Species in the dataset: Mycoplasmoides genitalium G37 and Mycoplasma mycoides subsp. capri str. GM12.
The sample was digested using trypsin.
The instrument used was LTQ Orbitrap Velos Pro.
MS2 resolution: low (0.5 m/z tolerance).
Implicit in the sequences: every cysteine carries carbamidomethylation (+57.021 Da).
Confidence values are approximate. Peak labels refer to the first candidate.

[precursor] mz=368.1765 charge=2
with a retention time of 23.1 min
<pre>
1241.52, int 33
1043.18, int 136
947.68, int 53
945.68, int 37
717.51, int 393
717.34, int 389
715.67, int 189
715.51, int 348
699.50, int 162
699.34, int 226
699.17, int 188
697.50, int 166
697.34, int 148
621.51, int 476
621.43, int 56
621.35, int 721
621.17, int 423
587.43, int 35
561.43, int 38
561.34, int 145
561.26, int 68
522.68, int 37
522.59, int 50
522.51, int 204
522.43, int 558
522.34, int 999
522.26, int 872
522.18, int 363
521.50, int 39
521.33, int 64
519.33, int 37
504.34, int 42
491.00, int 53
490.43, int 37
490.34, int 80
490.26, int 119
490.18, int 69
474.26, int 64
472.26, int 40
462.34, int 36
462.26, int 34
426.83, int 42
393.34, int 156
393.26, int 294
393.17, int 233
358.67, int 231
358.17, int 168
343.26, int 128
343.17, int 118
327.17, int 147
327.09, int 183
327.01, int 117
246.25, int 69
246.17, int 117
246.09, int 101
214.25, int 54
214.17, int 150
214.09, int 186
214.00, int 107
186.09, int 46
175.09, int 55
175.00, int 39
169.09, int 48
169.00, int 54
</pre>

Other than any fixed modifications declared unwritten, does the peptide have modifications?
Yes (oxidation on M5).

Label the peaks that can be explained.
175.09 is y1, 246.17 is y2, 393.26 is y3, 522.34 is y4, 621.35 is y5, 214.09 is b3, 343.26 is b4, 490.26 is b5, 561.34 is b6, 504.34 is y4-H2O, 472.26 is b5-H2O, 186.09 is a3, 462.34 is a5

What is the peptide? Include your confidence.
GGVEM[Oxidation]AR, very strong